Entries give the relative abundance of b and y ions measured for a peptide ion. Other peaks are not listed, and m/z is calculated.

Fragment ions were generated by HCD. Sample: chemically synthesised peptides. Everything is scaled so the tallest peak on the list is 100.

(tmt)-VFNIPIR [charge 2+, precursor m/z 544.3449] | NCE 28
```text
• 175.119 100 = y1
• 288.203 1 = y2
• 329.239 43 = b1
• 385.256 10 = y3
• 476.307 7 = b2
• 498.340 4 = y4
• 590.350 25 = b3
• 612.383 5 = y5
• 703.434 45 = b4
• 759.451 21 = y6
• 800.487 2 = b5
• 913.571 22 = b6
```

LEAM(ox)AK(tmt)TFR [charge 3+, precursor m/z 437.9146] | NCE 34
```text
• 175.119 19 = y1
• 243.134 29 = b2
• 314.171 4 = b3
• 322.187 4 = y2
• 390.750 10 = y4²⁺
• 423.235 10 = y3
• 426.269 42 = y5²⁺
• 499.786 21 = y6²⁺
• 535.305 100 = y7²⁺
• 599.826 56 = y8²⁺
```

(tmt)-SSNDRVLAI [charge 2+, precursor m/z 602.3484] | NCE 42
```text
• 132.102 20 = y1
• 203.139 32 = y2
• 316.223 2 = y3
• 317.202 35 = b1
• 395.206 100 = b5²⁺
• 404.234 19 = b2
• 444.251 19 = y8²⁺
• 444.740 18 = b6²⁺
• 501.283 29 = b7²⁺
• 518.277 45 = b3
• 536.801 24 = b8²⁺
• 571.393 72 = y5
• 633.304 93 = b4
• 686.420 5 = y6
• 800.462 9 = y7
• 887.495 20 = y8
• 888.474 8 = b6
```

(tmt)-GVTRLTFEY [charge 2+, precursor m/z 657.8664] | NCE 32
```text
• 182.081 12 = y1
• 287.192 4 = b1
• 311.124 5 = y2
• 322.208 16 = b4²⁺
• 378.750 3 = b5²⁺
• 386.260 11 = b2
• 429.274 8 = b6²⁺
• 458.192 2 = y3
• 487.308 6 = b3
• 502.808 13 = b7²⁺
• 567.329 100 = b8²⁺
• 643.409 7 = b4
• 828.425 3 = y6
• 857.541 5 = b6
• 929.473 10 = y7
• 1004.609 4 = b7
• 1028.541 5 = y8
• 1133.652 4 = b8
```

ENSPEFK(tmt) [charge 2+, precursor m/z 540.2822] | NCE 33
```text
• 244.093 17 = b2
• 331.125 9 = b3
• 375.223 100 = y4²⁺
• 376.276 47 = y1
• 418.739 22 = y5²⁺
• 523.344 75 = y2
• 652.387 30 = y3
• 749.440 62 = y4
• 836.472 13 = y5
```

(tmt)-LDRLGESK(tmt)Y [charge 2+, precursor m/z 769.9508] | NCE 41
```text
• 182.081 8 = y1
• 343.254 32 = b1
• 458.281 100 = b2
• 539.339 24 = y2
• 541.314 62 = y7²⁺
• 614.382 34 = b3
• 626.371 42 = y3
• 679.414 12 = b8²⁺
• 755.414 14 = y4
• 812.435 38 = y5
• 913.530 39 = b6
• 925.519 59 = y6
• 1000.562 20 = b7
• 1081.620 26 = y7
```

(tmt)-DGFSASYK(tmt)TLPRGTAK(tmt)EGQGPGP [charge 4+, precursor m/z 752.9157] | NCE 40
```text
• 116.071 77 = y1
• 173.092 73 = y2
• 270.145 100 = y3
• 327.166 41 = y4
• 345.197 59 = b1
• 402.219 18 = b2
• 512.246 5 = y6
• 549.287 27 = b3
• 594.670 14 = b12³⁺
• 636.319 27 = b4
• 657.858 32 = b8²⁺
• 684.737 9 = y16³⁺
• 707.356 27 = b5
• 708.382 41 = b9²⁺
• 739.091 5 = y17³⁺
• 740.907 14 = y13²⁺
• 764.924 41 = b10²⁺
• 768.102 9 = y18³⁺
• 790.125 9 = b16³⁺
• 791.781 5 = y19³⁺
• 794.388 18 = b6
• 797.449 5 = y14²⁺
• 820.792 9 = y20³⁺
• 833.139 14 = b17³⁺
• 847.973 9 = y15²⁺
• 852.146 18 = b18³⁺
• 888.822 27 = y22³⁺
• 891.501 5 = b12²⁺
• 894.832 27 = b19³⁺
• 913.839 41 = b20³⁺
• 946.190 32 = b21³⁺
• 957.452 5 = b7
• 970.536 5 = b14²⁺
• 998.547 9 = y8
• 1026.602 5 = y16²⁺
• 1069.584 5 = y9
• 1227.653 9 = y11
• 1277.715 5 = b18²⁺
```

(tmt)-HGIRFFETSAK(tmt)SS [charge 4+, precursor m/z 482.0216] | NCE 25
```text
• 106.050 4 = y1
• 193.082 18 = y2
• 354.708 1 = y5²⁺
• 372.877 3 = b7³⁺
• 406.559 4 = b8³⁺
• 435.570 1 = b9³⁺
• 494.290 1 = b6²⁺
• 550.340 17 = y3
• 558.811 13 = b7²⁺
• 578.335 100 = b11³⁺
• 607.346 16 = b12³⁺
• 609.335 13 = b8²⁺
• 621.377 8 = y4
• 652.851 16 = b9²⁺
• 688.370 2 = b10²⁺
• 708.409 2 = y5
```

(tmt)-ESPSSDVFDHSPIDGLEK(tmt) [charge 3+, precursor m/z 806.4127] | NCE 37
```text
• 359.213 23 = b1
• 376.276 56 = y1
• 446.245 29 = b2
• 500.797 8 = y7²⁺
• 505.318 36 = y2
• 544.313 3 = y8²⁺
• 612.843 5 = y9²⁺
• 618.402 10 = y3
• 630.330 8 = b4
• 665.809 35 = b10²⁺
• 675.424 87 = y4
• 709.325 31 = b11²⁺
• 717.362 10 = b5
• 757.852 6 = b12²⁺
• 790.451 46 = y5
• 814.394 4 = b13²⁺
• 832.389 100 = b6
• 871.907 4 = b14²⁺
• 903.535 13 = y6
• 931.457 33 = b7
• 1000.588 93 = y7
• 1078.525 15 = b8
• 1087.620 21 = y8
• 1193.552 72 = b9
```

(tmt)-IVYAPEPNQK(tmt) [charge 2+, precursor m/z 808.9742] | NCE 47
```text
• 343.254 100 = b1
• 376.276 17 = y1
• 442.323 52 = b2
• 504.334 8 = y2
• 605.386 18 = b3
• 618.377 5 = y3
• 676.423 6 = b4
• 715.430 16 = y4
• 844.473 1 = y5
• 941.525 2 = y6
```

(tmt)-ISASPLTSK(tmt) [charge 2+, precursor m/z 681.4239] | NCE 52
```text
• 343.254 83 = b1
• 376.276 34 = y1
• 430.286 100 = b2
• 463.308 27 = y2
• 501.323 43 = b3
• 564.355 16 = y3
• 588.355 27 = b4
• 677.440 4 = y4
• 685.408 2 = b5
• 774.492 7 = y5
• 798.492 2 = b6
```

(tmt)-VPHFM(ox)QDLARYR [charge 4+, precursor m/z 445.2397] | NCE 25
```text
• 175.119 6 = y1
• 282.179 65 = b3²⁺
• 329.239 41 = b1
• 338.182 4 = y2
• 339.706 100 = y5²⁺
• 355.713 13 = b4²⁺
• 405.869 22 = y9³⁺
• 426.291 26 = b2
• 451.556 2 = y10³⁺
• 461.249 20 = y7²⁺
• 480.926 5 = b10³⁺
• 483.907 13 = y11³⁺
• 493.260 4 = b6²⁺
• 534.766 33 = y8²⁺
• 535.280 22 = b11³⁺
• 550.773 50 = b7²⁺
• 563.350 34 = b3
• 607.315 3 = b8²⁺
• 608.301 60 = y9²⁺
• 676.830 3 = y10²⁺
• 678.405 1 = y5
• 710.419 2 = b4
• 725.356 2 = y11²⁺
```

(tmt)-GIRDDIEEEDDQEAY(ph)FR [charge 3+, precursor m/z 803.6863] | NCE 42
```text
• 175.119 37 = y1
• 278.692 6 = b3²⁺
• 287.192 6 = b1
• 322.187 11 = y2
• 336.206 24 = b4²⁺
• 393.719 100 = b5²⁺
• 400.276 10 = b2
• 450.261 7 = b6²⁺
• 514.782 19 = b7²⁺
• 556.377 1 = b3
• 565.217 9 = y3
• 579.304 14 = b8²⁺
• 636.254 25 = y4
• 643.825 11 = b9²⁺
• 671.404 4 = b4
• 701.338 20 = b10²⁺
• 758.852 34 = b11²⁺
• 765.297 4 = y5
• 786.431 10 = b5
• 822.881 8 = b12²⁺
• 887.402 7 = b13²⁺
• 893.355 3 = y6
• 922.921 2 = b14²⁺
• 1008.382 10 = y7
• 1028.557 3 = b7
• 1044.436 1 = b15²⁺
• 1123.409 3 = y8
• 1157.600 2 = b8
• 1252.452 2 = y9
• 1381.494 1 = y10
• 1401.670 1 = b10
• 1516.696 2 = b11
```